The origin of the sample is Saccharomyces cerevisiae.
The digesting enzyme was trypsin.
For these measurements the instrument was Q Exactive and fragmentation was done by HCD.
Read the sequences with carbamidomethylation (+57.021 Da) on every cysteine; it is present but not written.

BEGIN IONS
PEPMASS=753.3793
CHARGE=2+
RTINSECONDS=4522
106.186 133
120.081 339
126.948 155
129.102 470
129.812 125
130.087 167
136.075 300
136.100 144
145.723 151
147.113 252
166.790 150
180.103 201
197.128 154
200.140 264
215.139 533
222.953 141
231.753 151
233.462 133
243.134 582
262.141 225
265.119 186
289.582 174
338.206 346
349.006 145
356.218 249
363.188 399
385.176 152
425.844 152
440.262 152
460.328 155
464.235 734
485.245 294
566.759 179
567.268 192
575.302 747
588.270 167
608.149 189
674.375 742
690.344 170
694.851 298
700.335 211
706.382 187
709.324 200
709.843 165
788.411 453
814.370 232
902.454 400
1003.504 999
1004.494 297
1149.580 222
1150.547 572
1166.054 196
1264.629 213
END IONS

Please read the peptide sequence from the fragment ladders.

Given a precursor m/z of 753.3793 and a charge of 2+, the neutral mass equals 1504.744 Da.

Stepping through the y ions from the C-terminus, beginning from water plus a proton (19.018):
y1 147.113: +128.095 = K
y2 262.141: +115.028 = D
y3 363.188: +101.047 = T
y4 464.235: +101.047 = T
y6 674.375: +210.140 = a gap that could be L/I + P
y7 788.411: +114.036 = N
y8 902.454: +114.043 = N
y9 1003.504: +101.050 = T
y10 1150.547: +147.043 = M(+15.99)
Delta mass, final y ion to intact peptide (MH+): 355.20 = an unassigned stretch

Series: b; read from: N-terminus; start: a proton (1.007):
b2 243.134: +242.127 = a gap that could be E + L/I, or K + N
b3 356.218: +113.084 = L/I

The steps fix [gap 242.127]LM(+15.99)TNN[gap 210.140]TTDK, where a mass stands for residues that they leave open. Read L as L or I.

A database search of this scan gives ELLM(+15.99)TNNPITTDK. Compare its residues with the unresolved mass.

Gap 242.127 -> EL (242.127)
Gap 210.140 -> PI (210.137)
Total: 1504.744 Da calculated, 1504.744 Da from the precursor.

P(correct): 99%
Labelled peaks: 147.113 y_1; 262.141 y_2; 363.188 y_3; 464.235 y_4; 674.375 y_6; 788.411 y_7; 902.454 y_8; 1003.504 y_9; 1150.547 y_10; 243.134 b_2; 356.218 b_3; 129.102 y_1-18; 130.087 y_1-17; 566.759 y_10-18^2; 567.268 y_10-17^2; 338.206 b_3-18; 485.245 b_4-18; 700.335 b_6-18; 814.370 b_7-18; 215.139 a_2